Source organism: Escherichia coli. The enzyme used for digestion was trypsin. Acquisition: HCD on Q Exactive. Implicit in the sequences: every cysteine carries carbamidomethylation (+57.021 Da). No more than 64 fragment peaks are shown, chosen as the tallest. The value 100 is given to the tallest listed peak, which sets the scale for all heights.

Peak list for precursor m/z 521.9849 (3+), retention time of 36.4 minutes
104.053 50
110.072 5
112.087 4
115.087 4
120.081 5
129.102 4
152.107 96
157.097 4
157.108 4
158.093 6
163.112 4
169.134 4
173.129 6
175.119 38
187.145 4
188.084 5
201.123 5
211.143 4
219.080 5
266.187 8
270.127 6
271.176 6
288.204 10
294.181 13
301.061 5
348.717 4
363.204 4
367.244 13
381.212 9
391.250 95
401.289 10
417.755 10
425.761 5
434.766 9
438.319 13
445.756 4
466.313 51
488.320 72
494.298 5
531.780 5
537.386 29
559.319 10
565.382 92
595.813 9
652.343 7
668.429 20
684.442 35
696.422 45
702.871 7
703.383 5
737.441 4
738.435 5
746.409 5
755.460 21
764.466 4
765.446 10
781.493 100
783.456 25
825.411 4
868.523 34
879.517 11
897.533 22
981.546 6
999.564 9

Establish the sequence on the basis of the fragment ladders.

Taking the precursor at m/z 521.9849 with its charge of 3+, we get a neutral mass of 1562.933 Da.

y ladder (C-terminus first), start = water + proton (19.018):
y1 175.119: +156.101 = R
y2 288.204: +113.085 = L/I
y3 401.289: +113.085 = L/I
y4 488.320: +87.031 = S
y(n) 684.442: +196.122 = tentatively P + V, order unknown
y(n) 781.493: +97.051 = P
y(n) 868.523: +87.030 = S
y(n) 999.564: +131.041 = M
Between the last y ion and the whole peptide (MH+): 564.38 = unidentified residues

The b series is read from the N-terminus and starts from a proton (1.007):
b(n) 367.244: +366.237 = unidentified residues
b(n) 466.313: +99.069 = V
b(n) 565.382: +99.069 = V
b(n) 696.422: +131.040 = M
b(n) 783.456: +87.034 = S

Partial sequence: [366.237]VVMSP[196.122]SLLR. L is written for L/I.

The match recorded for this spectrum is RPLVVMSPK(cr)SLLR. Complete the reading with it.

The gap of 366.237 is RPL, calculated 366.238.
The gap of 196.122 is K(cr), calculated 196.121.
Its calculated mass is 1562.933 Da, and the precursor gives 1562.933.

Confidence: confident
Peak annotations:
y1	175.119
y2	288.204
y3	401.289
y4	488.320
y5	684.442
y6	781.493
y6++	391.250
y7	868.523
y7++	434.766
y8	999.564
b3	367.244
b4	466.313
b5	565.382
b6	696.422
b6++	348.717
b7	783.456
y1-H2O	157.108
y1-NH3	158.093
y2-NH3	271.176
y6-NH3	764.466
y7-H2O++	425.761
y8-H2O	981.546
b7-H2O	765.446
a4	438.319
a5	537.386
a6	668.429
a7	755.460
internal SL-CO	173.129
internal SL	201.123
internal PL	211.143
internal MS	219.080
internal PK(cr)-CO	266.187
internal PK(cr)	294.181
internal SPK(cr)-H2O	363.204
internal SPK(cr)	381.212
internal PK(cr)SL	494.298
imm. M	104.053
imm. R-NH3	112.087